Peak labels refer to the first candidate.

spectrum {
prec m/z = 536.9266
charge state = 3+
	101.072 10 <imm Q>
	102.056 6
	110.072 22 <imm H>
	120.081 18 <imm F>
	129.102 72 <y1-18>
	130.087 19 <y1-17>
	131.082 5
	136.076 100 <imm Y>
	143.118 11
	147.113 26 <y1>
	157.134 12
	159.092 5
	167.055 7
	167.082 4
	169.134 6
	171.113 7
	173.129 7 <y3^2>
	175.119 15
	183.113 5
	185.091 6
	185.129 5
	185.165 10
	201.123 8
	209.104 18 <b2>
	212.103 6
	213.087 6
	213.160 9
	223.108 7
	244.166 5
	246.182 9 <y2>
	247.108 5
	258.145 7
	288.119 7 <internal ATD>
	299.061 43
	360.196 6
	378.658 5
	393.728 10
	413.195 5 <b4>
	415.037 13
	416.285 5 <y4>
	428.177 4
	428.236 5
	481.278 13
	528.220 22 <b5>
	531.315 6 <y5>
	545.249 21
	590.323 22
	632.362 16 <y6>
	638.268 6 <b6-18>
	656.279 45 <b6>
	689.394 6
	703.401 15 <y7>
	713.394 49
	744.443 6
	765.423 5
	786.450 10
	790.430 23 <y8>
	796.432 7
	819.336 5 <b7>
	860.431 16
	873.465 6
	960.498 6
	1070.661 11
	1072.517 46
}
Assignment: HAFGDQYSATDAVVK
Confidence: secure, 99%
Modified residues: none | Formula: C71H105N19O24 | Calculated mass: 1607.7580 Da | Error: -0.0 ppm | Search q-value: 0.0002 | Source protein: Isocitrate dehydrogenase [NADP] (Tb11.03.0230, Q387G0) | Position in protein: 133-147 | Observed mass: 1607.758 Da

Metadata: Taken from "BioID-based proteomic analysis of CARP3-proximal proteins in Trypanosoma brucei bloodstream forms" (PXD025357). The analysed material came from Trypanosoma brucei. Recorded for this sample: material: cells; time: bloodstream form. Cleaved with trypsin. Note that the instrument was Q Exactive. Multiply charged fragments may be listed at their singly charged m/z, since the data were charge-deconvoluted.